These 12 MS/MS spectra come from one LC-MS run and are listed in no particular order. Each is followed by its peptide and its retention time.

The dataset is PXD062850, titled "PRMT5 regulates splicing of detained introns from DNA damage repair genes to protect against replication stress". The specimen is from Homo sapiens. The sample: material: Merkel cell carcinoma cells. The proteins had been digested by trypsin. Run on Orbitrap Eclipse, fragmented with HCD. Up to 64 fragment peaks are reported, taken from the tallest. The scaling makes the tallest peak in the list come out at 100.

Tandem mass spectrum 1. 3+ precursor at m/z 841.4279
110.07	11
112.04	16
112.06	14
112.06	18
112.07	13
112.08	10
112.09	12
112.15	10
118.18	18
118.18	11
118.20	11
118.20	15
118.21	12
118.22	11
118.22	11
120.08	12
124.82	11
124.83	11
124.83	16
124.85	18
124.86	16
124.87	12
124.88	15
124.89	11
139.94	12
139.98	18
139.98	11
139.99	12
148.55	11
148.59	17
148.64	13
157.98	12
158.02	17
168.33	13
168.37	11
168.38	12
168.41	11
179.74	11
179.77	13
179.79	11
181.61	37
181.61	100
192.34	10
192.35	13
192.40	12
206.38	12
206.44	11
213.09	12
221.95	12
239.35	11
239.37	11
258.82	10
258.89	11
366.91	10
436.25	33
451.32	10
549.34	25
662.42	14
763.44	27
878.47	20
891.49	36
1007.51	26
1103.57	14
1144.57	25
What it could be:
- [TMTpro]-MILNDPDFQHEDLNFLTR (prob. 99%)
Peak identities: 110.07 = H immonium, 112.09 = R-NH3 immonium, 120.08 = F immonium, 436.25 = b1, 549.34 = b2, 662.42 = b3, 763.44 = y6, 878.47 = y7, 891.49 = b5, 1007.51 = y8, 1103.57 = b7, 1144.57 = y9
RT: 66.4 min

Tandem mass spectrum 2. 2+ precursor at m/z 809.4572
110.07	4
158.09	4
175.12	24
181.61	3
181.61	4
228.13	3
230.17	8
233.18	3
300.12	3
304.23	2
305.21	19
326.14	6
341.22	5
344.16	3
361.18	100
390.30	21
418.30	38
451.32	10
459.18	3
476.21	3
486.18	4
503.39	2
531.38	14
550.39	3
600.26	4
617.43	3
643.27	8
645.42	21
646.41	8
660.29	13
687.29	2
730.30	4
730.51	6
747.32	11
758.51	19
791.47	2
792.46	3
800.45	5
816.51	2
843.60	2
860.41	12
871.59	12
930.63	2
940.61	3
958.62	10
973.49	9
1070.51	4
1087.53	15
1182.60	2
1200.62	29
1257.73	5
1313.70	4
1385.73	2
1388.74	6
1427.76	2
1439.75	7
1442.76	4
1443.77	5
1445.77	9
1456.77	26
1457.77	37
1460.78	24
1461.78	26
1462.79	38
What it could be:
- [TMTpro]-ILNLLSPSDGER (prob. 99%)
Peak identities: 158.09 = y1-NH3, 175.12 = y1, 228.13 = LN internal, 300.12 = PSD internal, 305.21 = whole tag, 341.22 = LNL internal, 344.16 = y3-NH3, 361.18 = y3, 390.30 = a1, 418.30 = b1, 459.18 = y4-NH3, 476.21 = y4, 486.18 = PSDGE internal, 503.39 = a2, 531.38 = b2, 617.43 = a3, 643.27 = y6-NH3, 645.42 = b3, 660.29 = y6, 730.30 = y7-NH3, 730.51 = a4, 747.32 = y7, 758.51 = b4, 800.45 = p-H2O^2, 843.60 = a5, 860.41 = y8, 871.59 = b5, 930.63 = a6, 940.61 = b6-H2O, 958.62 = b6, 973.49 = y9, 1070.51 = y10-NH3, 1087.53 = y10, 1182.60 = y11-H2O, 1200.62 = y11, 1257.73 = b9
RT: 61.7 min

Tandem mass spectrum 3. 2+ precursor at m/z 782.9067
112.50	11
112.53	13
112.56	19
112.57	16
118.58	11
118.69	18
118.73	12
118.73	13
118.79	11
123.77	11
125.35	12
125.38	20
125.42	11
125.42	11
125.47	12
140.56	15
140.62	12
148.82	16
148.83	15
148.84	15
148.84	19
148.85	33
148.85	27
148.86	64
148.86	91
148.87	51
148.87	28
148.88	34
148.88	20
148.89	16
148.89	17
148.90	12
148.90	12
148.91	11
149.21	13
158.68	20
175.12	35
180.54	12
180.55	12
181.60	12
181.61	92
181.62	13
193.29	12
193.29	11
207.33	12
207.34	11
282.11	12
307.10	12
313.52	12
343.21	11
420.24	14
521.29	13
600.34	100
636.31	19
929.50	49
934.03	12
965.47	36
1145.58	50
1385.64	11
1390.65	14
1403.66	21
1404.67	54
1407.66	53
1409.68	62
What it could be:
- [TMTpro]-DTDTLDLSGPAR (prob. 99%)
Peak identities: 175.12 = y1, 343.21 = y3, 420.24 = b1, 521.29 = b2, 600.34 = y6, 636.31 = b3, 929.50 = y9, 965.47 = b6, 1145.58 = y11
RT: 14.8 min

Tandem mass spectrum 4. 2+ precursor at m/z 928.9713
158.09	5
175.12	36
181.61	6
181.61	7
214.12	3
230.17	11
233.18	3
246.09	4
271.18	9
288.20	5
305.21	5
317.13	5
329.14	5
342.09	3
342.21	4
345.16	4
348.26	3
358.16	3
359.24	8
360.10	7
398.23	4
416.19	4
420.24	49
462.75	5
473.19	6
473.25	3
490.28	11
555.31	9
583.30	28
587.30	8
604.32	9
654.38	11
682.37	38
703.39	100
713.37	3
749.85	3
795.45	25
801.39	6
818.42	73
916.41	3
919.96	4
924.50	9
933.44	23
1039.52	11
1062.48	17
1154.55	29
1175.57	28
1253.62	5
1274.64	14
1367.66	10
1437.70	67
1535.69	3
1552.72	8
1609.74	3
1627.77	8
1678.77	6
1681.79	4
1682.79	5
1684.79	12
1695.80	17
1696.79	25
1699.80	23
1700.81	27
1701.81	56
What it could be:
- [TMTpro]-DYVIEDDVNMAIR (prob. 99%)
Peak identities: 158.09 = y1-NH3, 175.12 = y1, 214.12 = VN internal, 246.09 = NM internal, 271.18 = y2-NH3, 288.20 = y2, 305.21 = whole tag, 317.13 = NMA internal, 329.14 = DVN internal, 342.09 = EDD-H2O internal, 342.21 = y3-NH3, 345.16 = VNM internal, 358.16 = IED internal, 359.24 = y3, 360.10 = EDD internal, 416.19 = VNMA internal, 420.24 = b1, 473.19 = IEDD internal, 473.25 = y4-NH3, 490.28 = y4, 555.31 = a2, 583.30 = b2, 587.30 = y5-NH3, 604.32 = y5, 654.38 = a3, 682.37 = b3, 703.39 = y6, 795.45 = b4, 801.39 = y7-NH3, 818.42 = y7, 916.41 = y8-NH3, 919.96 = p-H2O^2, 924.50 = b5, 933.44 = y8, 1039.52 = b6, 1062.48 = y9, 1154.55 = b7, 1175.57 = y10, 1253.62 = b8, 1274.64 = y11, 1367.66 = b9, 1437.70 = y12
RT: 43.5 min

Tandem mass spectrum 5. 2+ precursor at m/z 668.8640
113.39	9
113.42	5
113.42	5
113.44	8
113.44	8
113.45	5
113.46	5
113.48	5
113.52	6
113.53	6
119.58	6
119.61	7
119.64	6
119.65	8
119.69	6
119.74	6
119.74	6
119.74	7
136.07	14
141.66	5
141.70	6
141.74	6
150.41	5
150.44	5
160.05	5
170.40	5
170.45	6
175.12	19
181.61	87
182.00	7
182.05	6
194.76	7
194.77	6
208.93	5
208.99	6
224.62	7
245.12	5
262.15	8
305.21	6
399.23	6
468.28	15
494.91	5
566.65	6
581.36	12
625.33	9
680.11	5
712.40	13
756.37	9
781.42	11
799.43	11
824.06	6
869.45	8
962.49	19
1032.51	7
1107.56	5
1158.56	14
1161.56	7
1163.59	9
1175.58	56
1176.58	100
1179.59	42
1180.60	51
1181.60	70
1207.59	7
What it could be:
- [TMTpro]-YIMSYISR (prob. 99%)
Peak identities: 136.07 = Y immonium, 175.12 = y1, 245.12 = y2-NH3, 262.15 = y2, 305.21 = whole tag, 468.28 = b1, 581.36 = b2, 625.33 = y5, 712.40 = b3, 756.37 = y6, 781.42 = b4-H2O, 799.43 = b4, 869.45 = y7, 962.49 = b5
RT: 38.4 min

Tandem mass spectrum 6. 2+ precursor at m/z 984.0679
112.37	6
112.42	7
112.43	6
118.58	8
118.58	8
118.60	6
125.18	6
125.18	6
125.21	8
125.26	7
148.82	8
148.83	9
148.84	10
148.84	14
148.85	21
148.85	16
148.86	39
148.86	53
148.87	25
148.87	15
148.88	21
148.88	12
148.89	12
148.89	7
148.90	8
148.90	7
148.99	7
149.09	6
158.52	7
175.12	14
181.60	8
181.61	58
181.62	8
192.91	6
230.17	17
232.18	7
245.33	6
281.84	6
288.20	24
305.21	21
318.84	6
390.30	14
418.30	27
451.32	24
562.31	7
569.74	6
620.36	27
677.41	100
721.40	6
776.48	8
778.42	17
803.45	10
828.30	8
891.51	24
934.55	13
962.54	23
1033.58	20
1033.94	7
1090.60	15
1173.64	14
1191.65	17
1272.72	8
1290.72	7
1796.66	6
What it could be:
- [TMTpro]-ISDTGLAAGTVPEK[TMTpro] (prob. 99%)
Peak identities: 305.21 = whole tag, 390.30 = a1, 418.30 = b1, 451.32 = y1, 620.36 = b3, 677.41 = y3, 721.40 = b4, 776.48 = y4, 778.42 = b5, 891.51 = b6, 934.55 = y6, 962.54 = b7, 1033.58 = b8, 1090.60 = b9, 1173.64 = b10-H2O, 1191.65 = b10, 1272.72 = b11-H2O, 1290.72 = b11
RT: 29.5 min

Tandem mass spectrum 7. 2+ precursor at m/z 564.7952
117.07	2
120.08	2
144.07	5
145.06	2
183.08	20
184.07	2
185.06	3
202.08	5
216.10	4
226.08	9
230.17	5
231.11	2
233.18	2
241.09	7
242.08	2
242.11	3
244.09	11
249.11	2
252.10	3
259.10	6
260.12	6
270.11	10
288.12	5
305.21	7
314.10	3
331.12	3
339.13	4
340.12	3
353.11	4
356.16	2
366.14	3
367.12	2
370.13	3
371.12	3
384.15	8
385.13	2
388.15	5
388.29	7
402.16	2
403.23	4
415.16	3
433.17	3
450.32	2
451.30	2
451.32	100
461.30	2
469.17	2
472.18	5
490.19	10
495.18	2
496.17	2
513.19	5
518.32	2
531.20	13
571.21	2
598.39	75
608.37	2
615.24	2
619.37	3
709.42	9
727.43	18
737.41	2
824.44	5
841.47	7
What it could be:
- [Acetyl]-TGSNEFK[TMTpro] (prob. 99%)
Peak identities: 117.07 = GS-CO internal, 120.08 = F immonium, 144.07 = b1, 145.06 = GS internal, 183.08 = b2-H2O, 184.07 = SN-H2O internal, 202.08 = SN internal, 216.10 = NE-CO internal, 226.08 = NE-H2O internal, 241.09 = GSN-H2O internal, 244.09 = NE internal, 259.10 = GSN internal, 260.12 = a3, 270.11 = b3-H2O, 288.12 = b3, 305.21 = whole tag, 331.12 = SNE internal, 384.15 = b4-H2O, 385.13 = b4-NH3, 388.15 = GSNE internal, 402.16 = b4, 451.32 = y1, 513.19 = b5-H2O, 531.20 = b5, 598.39 = y2, 709.42 = y3-H2O, 727.43 = y3, 824.44 = y4-NH3, 841.47 = y4
RT: 10.3 min

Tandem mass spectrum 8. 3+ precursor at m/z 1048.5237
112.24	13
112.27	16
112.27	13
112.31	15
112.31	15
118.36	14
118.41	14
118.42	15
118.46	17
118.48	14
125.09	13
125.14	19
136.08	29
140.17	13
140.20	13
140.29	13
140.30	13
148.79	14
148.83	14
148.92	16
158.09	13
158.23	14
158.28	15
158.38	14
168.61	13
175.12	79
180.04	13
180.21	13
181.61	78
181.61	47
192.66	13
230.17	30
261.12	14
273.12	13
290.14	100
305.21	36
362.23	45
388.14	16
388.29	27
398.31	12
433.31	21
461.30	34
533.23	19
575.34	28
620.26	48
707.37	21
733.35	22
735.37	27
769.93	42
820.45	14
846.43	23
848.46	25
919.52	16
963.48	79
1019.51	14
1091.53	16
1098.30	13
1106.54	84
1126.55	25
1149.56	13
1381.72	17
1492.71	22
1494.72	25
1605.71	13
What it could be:
- [TMTpro]-GVNC[Carbamidomethyl]IDYYSGGDK[TMTpro]PYLISGADDR (prob. 99%)
Peak identities: 136.08 = Y immonium, 158.09 = y1-NH3, 175.12 = y1, 261.12 = PY internal, 273.12 = y2-NH3, 290.14 = y2, 305.21 = whole tag, 362.23 = b1, 388.14 = y3-NH3, 433.31 = a2, 461.30 = b2, 533.23 = y5, 575.34 = b3, 620.26 = y6, 733.35 = y7, 735.37 = b4, 769.93 = y11^2, 846.43 = y8, 848.46 = b5, 963.48 = b6, 1019.51 = b13^2, 1106.54 = y10, 1126.55 = b7, 1149.56 = b15^2, 1605.71 = b12
RT: 39.4 min

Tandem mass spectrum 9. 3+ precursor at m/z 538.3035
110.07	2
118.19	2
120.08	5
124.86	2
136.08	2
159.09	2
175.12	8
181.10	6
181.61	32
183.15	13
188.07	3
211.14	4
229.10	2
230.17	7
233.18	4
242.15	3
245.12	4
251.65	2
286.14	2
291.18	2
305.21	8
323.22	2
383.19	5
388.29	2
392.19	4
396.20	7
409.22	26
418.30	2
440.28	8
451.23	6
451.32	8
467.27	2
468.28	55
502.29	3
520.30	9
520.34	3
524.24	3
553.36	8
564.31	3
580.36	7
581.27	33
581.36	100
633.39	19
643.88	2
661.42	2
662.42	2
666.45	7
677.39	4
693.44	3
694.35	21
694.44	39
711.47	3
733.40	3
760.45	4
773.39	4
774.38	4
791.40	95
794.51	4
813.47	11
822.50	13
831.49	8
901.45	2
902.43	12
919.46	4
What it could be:
- [TMTpro]-YLLQPLGDFSR (prob. 99%)
Peak identities: 120.08 = F immonium, 136.08 = Y immonium, 175.12 = y1, 183.15 = PL-CO internal, 211.14 = PL internal, 242.15 = LQ internal, 245.12 = y2-NH3, 286.14 = LGD internal, 305.21 = whole tag, 383.19 = PLGD internal, 392.19 = y3-NH3, 396.20 = y7^2, 409.22 = y3, 440.28 = a1, 451.23 = y8-H2O^2, 468.28 = b1, 524.24 = y4, 553.36 = a2, 564.31 = y10-H2O^2, 581.27 = y5, 581.36 = b2, 666.45 = a3, 694.35 = y6, 694.44 = b3, 773.39 = y7-H2O, 774.38 = y7-NH3, 791.40 = y7, 794.51 = a4, 822.50 = b4, 901.45 = y8-H2O, 902.43 = y8-NH3, 919.46 = y8
RT: 60.8 min

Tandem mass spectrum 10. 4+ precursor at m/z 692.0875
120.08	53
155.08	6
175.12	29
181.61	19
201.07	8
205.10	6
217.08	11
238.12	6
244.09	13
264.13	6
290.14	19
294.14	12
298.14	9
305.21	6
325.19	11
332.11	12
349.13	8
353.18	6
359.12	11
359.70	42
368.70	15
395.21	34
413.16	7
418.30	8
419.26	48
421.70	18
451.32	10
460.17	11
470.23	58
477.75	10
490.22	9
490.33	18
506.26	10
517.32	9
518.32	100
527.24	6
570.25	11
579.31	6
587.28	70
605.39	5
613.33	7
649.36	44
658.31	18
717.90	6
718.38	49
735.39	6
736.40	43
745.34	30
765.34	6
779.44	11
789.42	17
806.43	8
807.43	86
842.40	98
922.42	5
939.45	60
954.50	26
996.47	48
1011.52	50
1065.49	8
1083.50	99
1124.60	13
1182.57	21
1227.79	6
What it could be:
- [TMTpro]-NVMSAFGLTDDQVSGPPSAPAEDR (prob. 99%)
Peak identities: 120.08 = F immonium, 155.08 = GP internal, 175.12 = y1, 205.10 = FG internal, 217.08 = TD internal, 244.09 = DQ internal, 290.14 = y2, 294.14 = y5^2, 298.14 = PAE internal, 305.21 = whole tag, 332.11 = TDD internal, 353.18 = PPSA internal, 359.12 = DDQ internal, 413.16 = PAED internal, 419.26 = b1, 421.70 = y8^2, 460.17 = TDDQ internal, 470.23 = y9^2, 490.22 = y4, 490.33 = a2, 518.32 = b2, 570.25 = y5-NH3, 587.28 = y5, 649.36 = b3, 658.31 = y6, 718.38 = b4-H2O, 736.40 = b4, 745.34 = y7, 779.44 = a5, 789.42 = b5-H2O, 807.43 = b5, 842.40 = y8, 922.42 = y9-NH3, 939.45 = y9, 954.50 = b6, 996.47 = y10, 1011.52 = b7, 1065.49 = y11-H2O, 1083.50 = y11, 1124.60 = b8, 1182.57 = y12
RT: 53.7 min

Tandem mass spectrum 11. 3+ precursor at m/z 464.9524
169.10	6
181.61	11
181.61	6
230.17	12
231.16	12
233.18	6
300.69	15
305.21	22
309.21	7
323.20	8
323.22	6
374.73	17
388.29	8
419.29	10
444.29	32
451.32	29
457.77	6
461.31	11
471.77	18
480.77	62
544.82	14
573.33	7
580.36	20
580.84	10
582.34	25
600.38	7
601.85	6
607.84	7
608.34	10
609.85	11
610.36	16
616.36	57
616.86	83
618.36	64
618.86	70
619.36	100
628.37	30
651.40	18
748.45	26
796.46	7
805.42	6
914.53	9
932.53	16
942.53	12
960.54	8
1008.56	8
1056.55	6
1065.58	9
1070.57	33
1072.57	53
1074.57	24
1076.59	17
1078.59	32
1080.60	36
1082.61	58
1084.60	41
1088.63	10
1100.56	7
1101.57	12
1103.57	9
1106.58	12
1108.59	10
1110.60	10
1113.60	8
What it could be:
- [TMTpro]-RPSPAEK[TMTpro] (prob. 99%)
Peak identities: 231.16 = b1^2, 305.21 = whole tag, 323.20 = b3^2, 374.73 = y4^2, 451.32 = y1, 461.31 = b1, 471.77 = b6^2, 580.36 = y2, 628.37 = b3-NH3, 651.40 = y3, 748.45 = y4, 796.46 = b5-NH3, 914.53 = a6, 932.53 = y6, 942.53 = b6
RT: 6.7 min

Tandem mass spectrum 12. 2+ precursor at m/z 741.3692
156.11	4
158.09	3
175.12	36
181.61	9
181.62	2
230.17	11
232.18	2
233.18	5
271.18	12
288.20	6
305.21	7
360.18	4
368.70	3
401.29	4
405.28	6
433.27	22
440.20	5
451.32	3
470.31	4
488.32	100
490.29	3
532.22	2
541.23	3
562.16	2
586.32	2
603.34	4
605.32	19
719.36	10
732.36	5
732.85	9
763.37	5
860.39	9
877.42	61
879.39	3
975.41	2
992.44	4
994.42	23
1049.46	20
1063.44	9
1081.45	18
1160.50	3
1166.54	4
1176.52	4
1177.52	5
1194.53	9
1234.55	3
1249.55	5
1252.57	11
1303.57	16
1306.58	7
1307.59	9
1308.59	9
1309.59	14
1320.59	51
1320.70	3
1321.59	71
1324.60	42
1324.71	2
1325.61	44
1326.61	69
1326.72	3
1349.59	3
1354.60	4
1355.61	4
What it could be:
- [TMTpro]-QGDNC[Carbamidomethyl]DSIIR (prob. 99%)
Peak identities: 158.09 = y1-NH3, 175.12 = y1, 271.18 = y2-NH3, 288.20 = y2, 305.21 = whole tag, 401.29 = y3, 405.28 = a1, 433.27 = b1, 470.31 = y4-H2O, 488.32 = y4, 490.29 = b2, 586.32 = y5-NH3, 603.34 = y5, 605.32 = b3, 719.36 = b4, 732.36 = p-H2O^2, 732.85 = p-NH3^2, 763.37 = y6, 860.39 = y7-NH3, 877.42 = y7, 879.39 = b5, 975.41 = y8-NH3, 992.44 = y8, 994.42 = b6, 1049.46 = y9, 1063.44 = b7-H2O, 1081.45 = b7, 1166.54 = a8, 1176.52 = b8-H2O, 1177.52 = b8-H2O M+1, 1194.53 = b8
RT: 9.2 min